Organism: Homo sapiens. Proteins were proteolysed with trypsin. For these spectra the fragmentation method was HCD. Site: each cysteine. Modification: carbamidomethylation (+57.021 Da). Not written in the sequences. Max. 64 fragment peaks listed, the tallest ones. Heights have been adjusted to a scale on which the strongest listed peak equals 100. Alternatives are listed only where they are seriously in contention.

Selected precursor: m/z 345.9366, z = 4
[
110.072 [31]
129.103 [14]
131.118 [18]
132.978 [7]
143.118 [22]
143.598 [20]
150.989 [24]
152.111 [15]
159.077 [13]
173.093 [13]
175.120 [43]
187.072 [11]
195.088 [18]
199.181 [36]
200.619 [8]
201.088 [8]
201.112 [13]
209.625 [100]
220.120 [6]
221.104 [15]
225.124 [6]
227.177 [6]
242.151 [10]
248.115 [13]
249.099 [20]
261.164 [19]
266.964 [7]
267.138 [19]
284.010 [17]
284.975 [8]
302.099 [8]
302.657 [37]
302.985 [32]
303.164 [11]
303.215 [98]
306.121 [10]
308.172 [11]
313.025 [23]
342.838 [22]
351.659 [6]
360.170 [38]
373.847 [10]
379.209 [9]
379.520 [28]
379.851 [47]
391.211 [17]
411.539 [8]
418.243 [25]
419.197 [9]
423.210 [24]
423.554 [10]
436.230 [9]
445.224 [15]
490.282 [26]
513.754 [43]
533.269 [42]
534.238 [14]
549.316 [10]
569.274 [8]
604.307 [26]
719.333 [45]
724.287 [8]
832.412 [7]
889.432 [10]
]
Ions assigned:
y1 175.120
y2 303.215
y2^2 152.111
y3 418.243
y3^2 209.625
y4 533.269
y4^2 267.138
y5 604.307
y5^2 302.657
y6 719.333
y6^2 360.170
y7 832.412
y8 889.432
y8^2 445.224
y9^2 513.754
y9^3 342.838
b2 227.177
b5 549.316
y2-17^2 143.598
y3-18^2 200.619
y3-17^2 201.112
y6-17^2 351.659
y10-17^2 569.274
a2 199.181
int N(deam)A-28 159.077
int N(deam)A 187.072
int HG 195.088
int LQ 242.151
int N(deam)AD 302.099
int HGI 308.172
int LQH 379.209
int LQHG 436.230
immonium H 110.072
Rank 1: LLQHGIN(deam)ADDKR (almost certain, 99%)
Modifications: deamidation on N7 | Molecular formula: C58H97N19O20 | Calculated mass: 1379.7157 Da | Bonds covered: 10 of 11 | Source protein: Importin-9 (IPO9, Q96P70) | Species: Homo sapiens | Observed mass: 1379.717 Da | Order not shown by the fragments: none